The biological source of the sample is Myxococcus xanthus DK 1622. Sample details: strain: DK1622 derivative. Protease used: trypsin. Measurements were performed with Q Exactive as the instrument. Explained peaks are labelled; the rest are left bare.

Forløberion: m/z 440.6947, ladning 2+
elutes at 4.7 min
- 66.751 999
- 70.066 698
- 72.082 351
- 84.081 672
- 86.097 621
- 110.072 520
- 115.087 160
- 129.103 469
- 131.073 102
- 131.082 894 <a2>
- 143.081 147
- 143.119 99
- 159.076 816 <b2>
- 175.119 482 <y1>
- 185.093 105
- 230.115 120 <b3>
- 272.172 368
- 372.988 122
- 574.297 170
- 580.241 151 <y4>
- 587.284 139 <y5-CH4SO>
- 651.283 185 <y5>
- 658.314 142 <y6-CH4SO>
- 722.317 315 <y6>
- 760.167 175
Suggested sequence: SAAAEM[Oxidation]ER (99%)
Modifications: oxidation on M6; Elemental formula: C33H57N11O15S; Calculated mass: 879.3756 Da; Precursor mass error: -0.9 ppm; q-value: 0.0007; Protein match: Methyl accepting chemotaxis protein (mcp, Q1D8X3); Residues: 265-272; Protein's organism: Myxococcus xanthus; Precursor neutral mass: 879.375 Da; Residues whose order the peaks leave open: S1-A2, E5-E7